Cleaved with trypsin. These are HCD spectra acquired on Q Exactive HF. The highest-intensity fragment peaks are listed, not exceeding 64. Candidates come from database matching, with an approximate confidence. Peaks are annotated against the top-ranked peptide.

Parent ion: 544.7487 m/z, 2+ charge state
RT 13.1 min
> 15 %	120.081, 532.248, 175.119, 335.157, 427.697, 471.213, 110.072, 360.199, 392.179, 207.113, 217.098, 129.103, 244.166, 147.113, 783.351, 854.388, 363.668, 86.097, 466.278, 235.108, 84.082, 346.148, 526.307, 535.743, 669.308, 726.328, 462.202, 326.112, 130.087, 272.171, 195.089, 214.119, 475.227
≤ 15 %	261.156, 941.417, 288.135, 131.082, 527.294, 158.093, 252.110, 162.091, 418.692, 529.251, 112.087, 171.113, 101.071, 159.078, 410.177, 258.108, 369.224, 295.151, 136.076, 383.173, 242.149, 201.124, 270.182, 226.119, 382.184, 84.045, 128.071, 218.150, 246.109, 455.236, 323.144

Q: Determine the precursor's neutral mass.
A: 1087.483 Da, the result of (m/z minus 1.00728) times 2.

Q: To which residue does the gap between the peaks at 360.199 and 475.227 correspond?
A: The observed gap, 115.028, agrees with the residue mass of aspartate (D), 115.027.

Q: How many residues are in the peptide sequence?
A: Residue count: 12.

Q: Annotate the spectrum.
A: y1 +R 175.119 | y4 +GAG 360.199 | y5 +D 475.227 | y6 +G 532.248 | y7 +H 669.308 | y7 2+ 335.157 | y8 +G 726.328 | y8 2+ 363.668 | y9 +G 783.351 | y9 2+ 392.179 | y10 +A 854.388 | y10 2+ 427.697 | y11 +S 941.417 | y11 2+ 471.213 | b2 +FS 235.108 | y1-NH3 158.093 | y9-H2O 2+ 383.173 | y10-H2O 2+ 418.692 | b2-H2O 217.098 | b3-H2O 288.135 | a2 207.113 | precursor-H2O 2+ 535.743 | int(SA-CO) 131.082 | int(SA) 159.078 | int(GH) 195.089 | int(GGH) 252.110 | int(AGGH) 323.144 | immonium H 110.072 | immonium R-NH3 112.087 | immonium F 120.081

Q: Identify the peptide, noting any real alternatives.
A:
#1 FSAGGHGDGAGR, probability 99%

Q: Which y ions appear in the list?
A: y1, y4, y5, y6, y7, y8, y9, y10 and y11.